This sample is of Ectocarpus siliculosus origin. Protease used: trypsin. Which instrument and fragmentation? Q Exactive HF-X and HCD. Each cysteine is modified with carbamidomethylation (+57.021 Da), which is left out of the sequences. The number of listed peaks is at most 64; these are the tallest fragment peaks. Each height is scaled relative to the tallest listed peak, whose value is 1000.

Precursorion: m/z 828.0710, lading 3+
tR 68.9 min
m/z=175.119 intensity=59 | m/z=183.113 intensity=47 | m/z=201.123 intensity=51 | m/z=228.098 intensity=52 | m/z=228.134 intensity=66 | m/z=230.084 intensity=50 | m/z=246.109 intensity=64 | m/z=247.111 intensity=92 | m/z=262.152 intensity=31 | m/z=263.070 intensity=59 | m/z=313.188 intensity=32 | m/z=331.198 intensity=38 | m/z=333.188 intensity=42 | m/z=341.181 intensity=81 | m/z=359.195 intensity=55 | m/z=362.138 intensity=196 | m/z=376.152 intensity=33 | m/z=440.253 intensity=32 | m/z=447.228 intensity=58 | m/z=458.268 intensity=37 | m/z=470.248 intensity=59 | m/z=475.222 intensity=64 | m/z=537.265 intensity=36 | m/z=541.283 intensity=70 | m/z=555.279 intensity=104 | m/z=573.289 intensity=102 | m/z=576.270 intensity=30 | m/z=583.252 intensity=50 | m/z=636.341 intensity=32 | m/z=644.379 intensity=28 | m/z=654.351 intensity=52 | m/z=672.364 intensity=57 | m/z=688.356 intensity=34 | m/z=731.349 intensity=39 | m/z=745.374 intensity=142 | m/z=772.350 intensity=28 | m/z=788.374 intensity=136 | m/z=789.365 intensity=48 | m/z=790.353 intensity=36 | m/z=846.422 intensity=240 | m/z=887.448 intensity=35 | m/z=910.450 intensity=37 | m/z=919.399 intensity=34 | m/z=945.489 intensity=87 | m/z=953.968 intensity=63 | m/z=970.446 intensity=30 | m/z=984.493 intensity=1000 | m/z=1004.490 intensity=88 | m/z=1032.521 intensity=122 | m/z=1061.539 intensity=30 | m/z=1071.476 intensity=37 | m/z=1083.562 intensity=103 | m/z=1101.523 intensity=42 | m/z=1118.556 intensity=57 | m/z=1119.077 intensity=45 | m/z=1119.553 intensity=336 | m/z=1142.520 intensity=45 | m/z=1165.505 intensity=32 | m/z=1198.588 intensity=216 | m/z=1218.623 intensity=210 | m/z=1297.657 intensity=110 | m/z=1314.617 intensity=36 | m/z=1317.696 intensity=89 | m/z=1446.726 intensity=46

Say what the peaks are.
175.119	y1 +R
262.152	y2 +S
333.188	y3 +A
470.248	y4 +H
541.283	y5 +A
688.356	y6 +F
745.374	y7 +G
846.422	y8 +T
945.489	y9 +V
1032.521	y10 +S
1119.553	y11 +S
1218.623	y12 +V
1317.696	y13 +V
1446.726	y14 +E
910.450	y18++
953.968	y19++ +S
1004.490	y20++ +T
1118.556	y22++ +DL
247.111	b2 +VM(ox)
362.138	b3 +D
475.222	b4 +L
576.270	b5 +T
1165.505	b11
183.113	b2-CH4SO
447.228	a4
201.123	internal VT
263.070	internal M(ox)D
376.152	internal M(ox)DL

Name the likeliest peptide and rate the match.
VM(ox)DLTSGSTQEVVSSVTGFAHASR (near certain, 99%)
Apparently also in the isolation window: TGSIVDVPVGPECLGR, charge 2, m/z 828.43; its peaks: b3 246.109, b4 359.195, b6 573.289, y6 731.349, y7 788.374, y9 984.493, y10 1083.562, y11 1198.588, y12 1297.657